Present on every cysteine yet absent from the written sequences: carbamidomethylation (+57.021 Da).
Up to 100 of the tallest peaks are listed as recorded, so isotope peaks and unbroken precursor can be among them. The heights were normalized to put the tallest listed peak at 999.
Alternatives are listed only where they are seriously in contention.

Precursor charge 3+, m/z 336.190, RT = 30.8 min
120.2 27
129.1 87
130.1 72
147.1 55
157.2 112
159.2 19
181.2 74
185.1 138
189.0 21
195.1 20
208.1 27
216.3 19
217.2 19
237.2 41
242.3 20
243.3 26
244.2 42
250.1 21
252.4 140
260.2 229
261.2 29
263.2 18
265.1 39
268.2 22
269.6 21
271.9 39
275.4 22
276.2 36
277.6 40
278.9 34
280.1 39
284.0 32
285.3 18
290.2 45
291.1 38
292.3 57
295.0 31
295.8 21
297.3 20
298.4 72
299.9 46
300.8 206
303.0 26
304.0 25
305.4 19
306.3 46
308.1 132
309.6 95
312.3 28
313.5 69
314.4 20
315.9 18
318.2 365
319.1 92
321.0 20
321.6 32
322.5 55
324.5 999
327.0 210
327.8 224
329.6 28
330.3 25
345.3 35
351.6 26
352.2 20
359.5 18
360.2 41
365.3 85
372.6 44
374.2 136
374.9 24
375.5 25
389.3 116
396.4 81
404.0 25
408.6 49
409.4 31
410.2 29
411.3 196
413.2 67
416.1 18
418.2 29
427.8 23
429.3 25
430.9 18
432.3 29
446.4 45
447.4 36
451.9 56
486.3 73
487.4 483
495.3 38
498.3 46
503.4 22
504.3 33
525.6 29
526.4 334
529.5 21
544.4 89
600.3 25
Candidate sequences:
1. KFIDNELK	99%
Mods: none
Theoretical neutral mass: 1005.5495 Da
Neutral mass: 1005.548 Da
Annotation: immonium F (120.2), y1-H2O (129.1), y1 (147.1), y4++ (252.4), y2 (260.2), b2 (276.2), b5-H2O++ or y5-H2O++ (300.8), y5++ or b5++ (309.6), b6-H2O++ (365.3), b6++ (374.2), y3 or b3 (389.3), y4 (503.4), b4 (504.3)

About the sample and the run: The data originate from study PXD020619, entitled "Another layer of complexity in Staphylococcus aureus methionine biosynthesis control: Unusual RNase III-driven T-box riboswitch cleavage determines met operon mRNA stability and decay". Sample source (organism): Staphylococcus aureus subsp. aureus str. Newman. Experimental condition: strain: Newman; material: cells; medium: chemically defined medium without methionine; treatment: methionine addition after methionine deprivation; dose: 10 mM methionine; time: 60 min after methionine addition; method: Orbitrap Elite, label-free. The peptides result from digestion with trypsin. Acquired with CID fragmentation. The fragment scans are low resolution (about ±0.5 m/z).